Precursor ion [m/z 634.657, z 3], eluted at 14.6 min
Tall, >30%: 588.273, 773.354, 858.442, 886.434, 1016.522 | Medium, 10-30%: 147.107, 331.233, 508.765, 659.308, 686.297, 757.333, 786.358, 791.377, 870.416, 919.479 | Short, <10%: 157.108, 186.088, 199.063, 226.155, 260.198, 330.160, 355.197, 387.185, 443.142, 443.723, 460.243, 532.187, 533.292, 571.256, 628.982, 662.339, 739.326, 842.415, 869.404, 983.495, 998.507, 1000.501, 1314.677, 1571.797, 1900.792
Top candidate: RQSTDANLPKEESDAIK
ID confidence: almost certain, 99%
Molecular formula: C78H132N24O31 | Explained intensity: 86% | Bond coverage: 10 of 16 | Protein match: Biotin carboxylase (SMACR_09567, A0A8S8ZG96)
What each peak is: 186.088 internal AN, 226.155 internal PK, 260.198 y2, 330.160 b6 2+, 331.233 y3, 355.197 internal PKE, 387.185 b7 2+, 443.723 b8 2+, 460.243 y8 2+, 508.765 y9 2+, 533.292 y5, 571.256 b5-NH3, 588.273 b5, 628.982 precursor-NH3 3+, 659.308 b6, 662.339 y6, 686.297 internal PKEESD, 773.354 b7, 786.358 b14 2+, 791.377 y7, 858.442 a8, 869.404 b8-NH3, 886.434 b8, 919.479 y8, 983.495 b9, 998.507 y9-H2O, 1016.522 y9, 1314.677 y12

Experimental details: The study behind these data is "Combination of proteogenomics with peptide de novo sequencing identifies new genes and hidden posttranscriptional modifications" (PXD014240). The origin of the sample is Sordaria macrospora. Proteins were cut into peptides with trypsin.